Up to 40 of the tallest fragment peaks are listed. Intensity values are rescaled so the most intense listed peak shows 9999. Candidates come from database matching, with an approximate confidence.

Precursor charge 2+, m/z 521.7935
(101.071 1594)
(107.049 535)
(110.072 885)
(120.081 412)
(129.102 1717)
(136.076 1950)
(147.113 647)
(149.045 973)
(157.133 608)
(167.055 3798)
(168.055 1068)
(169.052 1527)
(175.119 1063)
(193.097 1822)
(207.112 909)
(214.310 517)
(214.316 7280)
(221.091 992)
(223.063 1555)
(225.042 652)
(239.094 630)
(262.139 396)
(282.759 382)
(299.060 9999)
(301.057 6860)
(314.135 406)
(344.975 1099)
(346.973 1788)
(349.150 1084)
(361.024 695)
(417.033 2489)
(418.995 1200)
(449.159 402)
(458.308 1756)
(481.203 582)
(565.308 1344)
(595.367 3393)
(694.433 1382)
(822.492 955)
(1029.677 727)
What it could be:
1. GYQVHGIIR, very high, 99%
Calculated monoisotopic mass: 1041.5720 Da
Precursor error: +0.5 ppm
Matched intensity: 25%
Bonds covered: 5 of 8
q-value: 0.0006
Protein: GDP-mannose 4,6-dehydratase (rfbD, P72586)
Location: 28-36
Neutral mass: 1041.572 Da
Order not shown by the fragments: G1-Y2, G6-I8
Ion assignments:
175.119 → y1
458.308 → y4
595.367 → y5
694.433 → y6
822.492 → y7
221.091 → b2
349.150 → b3
193.097 → a2
101.071 → immonium Q
110.072 → immonium H
136.076 → immonium Y

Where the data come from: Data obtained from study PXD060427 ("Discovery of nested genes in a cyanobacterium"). Species of origin: Synechocystis sp. PCC 6803. Conditions of this sample: strain: PCC 6803 wild type; material: cells; genotype: wild type carrying rhamnose-inducible FLAG-tagged protein plasmid; medium: CD medium, high-density cultivation; time: 24 h after rhamnose induction; extract: anti-FLAG co-immunoprecipitation eluate. Protease for the digest: trypsin. Spectra were acquired on Q Exactive HF. Multiply charged fragments may be listed at their singly charged m/z, since the data were charge-deconvoluted.